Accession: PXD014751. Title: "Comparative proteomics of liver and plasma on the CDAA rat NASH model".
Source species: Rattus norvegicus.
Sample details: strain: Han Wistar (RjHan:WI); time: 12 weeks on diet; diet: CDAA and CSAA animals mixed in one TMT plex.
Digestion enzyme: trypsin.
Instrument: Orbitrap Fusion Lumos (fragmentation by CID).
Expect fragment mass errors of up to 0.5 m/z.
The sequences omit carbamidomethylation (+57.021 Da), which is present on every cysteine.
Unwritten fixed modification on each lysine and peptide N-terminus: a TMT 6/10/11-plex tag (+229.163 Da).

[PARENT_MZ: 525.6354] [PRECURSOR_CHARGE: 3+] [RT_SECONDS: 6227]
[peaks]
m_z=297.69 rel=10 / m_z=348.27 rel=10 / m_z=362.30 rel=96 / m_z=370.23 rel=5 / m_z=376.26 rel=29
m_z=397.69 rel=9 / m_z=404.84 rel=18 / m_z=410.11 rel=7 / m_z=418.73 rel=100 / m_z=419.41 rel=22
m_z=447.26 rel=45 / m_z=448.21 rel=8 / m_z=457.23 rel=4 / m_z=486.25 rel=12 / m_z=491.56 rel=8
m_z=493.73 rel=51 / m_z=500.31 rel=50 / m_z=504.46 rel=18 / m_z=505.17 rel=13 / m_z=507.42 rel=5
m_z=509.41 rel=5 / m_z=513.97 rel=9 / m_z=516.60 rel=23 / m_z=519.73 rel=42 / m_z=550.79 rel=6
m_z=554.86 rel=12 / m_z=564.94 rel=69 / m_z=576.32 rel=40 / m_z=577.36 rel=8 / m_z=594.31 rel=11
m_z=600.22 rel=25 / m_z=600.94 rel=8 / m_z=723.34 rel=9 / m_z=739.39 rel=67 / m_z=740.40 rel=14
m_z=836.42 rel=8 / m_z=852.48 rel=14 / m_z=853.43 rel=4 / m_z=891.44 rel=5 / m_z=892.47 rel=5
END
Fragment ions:
376.26,y1
447.26,y2
576.32,y3
739.39,y4
370.23,y4++
852.48,y5
457.23,b2
594.31,b3
297.69,b3++
723.34,b4
362.30,b4++
836.42,b5
418.73,b5++
500.31,b6++
564.94,b7++
600.22,b8++
550.79,y7-H2O++
491.56,y6++ or b6-H2O++
519.73,p-H2O+++
448.21,y2 isotope
577.36,y3 isotope
740.40,y4 isotope
853.43,y5 isotope
Sequence: LNHEIYEAK 99%
PTMs: only the fixed ones; Share of listed intensity explained: 74%; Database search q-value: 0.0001; Organism: Rattus norvegicus; Specificity: one end was not made by the enzyme